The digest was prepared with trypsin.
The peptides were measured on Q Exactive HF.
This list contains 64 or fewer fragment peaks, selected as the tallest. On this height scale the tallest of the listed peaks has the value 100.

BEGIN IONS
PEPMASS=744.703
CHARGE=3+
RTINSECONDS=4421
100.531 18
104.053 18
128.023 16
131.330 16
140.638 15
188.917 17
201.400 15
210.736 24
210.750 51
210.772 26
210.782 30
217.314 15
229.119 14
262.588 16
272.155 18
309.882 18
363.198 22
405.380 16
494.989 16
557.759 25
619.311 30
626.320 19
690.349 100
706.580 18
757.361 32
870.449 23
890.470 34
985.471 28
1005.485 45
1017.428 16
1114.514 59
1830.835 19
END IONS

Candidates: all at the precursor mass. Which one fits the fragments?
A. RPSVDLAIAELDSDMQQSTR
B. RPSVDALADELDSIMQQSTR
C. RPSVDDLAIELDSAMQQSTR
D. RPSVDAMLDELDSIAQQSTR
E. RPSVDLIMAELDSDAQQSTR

Chosen: D (RPSVDAMLDELDSIAQQSTR).

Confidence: very high, 99%
Fragment ions: 690.349 -> y6 | 1114.514 -> b10 | 1005.485 -> y9 | 890.470 -> y8 | 757.361 -> b7 | 619.311 -> y5 | 985.471 -> b9 | 557.759 -> b10^2+ | 870.449 -> b8 | 363.198 -> y3 | 626.320 -> b6 | 104.053 -> M immonium